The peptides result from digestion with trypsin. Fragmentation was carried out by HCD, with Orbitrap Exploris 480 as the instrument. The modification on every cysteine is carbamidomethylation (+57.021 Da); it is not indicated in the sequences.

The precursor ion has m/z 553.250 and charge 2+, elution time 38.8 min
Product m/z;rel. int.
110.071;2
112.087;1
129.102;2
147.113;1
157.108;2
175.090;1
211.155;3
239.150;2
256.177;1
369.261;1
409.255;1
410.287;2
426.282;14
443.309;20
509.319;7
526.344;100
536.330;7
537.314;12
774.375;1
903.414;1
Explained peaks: 112.087 is imm. R-NH3, 157.108 is y1-H2O, 175.090 is a2, 774.375 is y7, 903.414 is y8
Match: MAEN[+0.9840]GNEALR (confidence 45%); alternatively MAENGN[+0.9840]EALR (confidence 10%)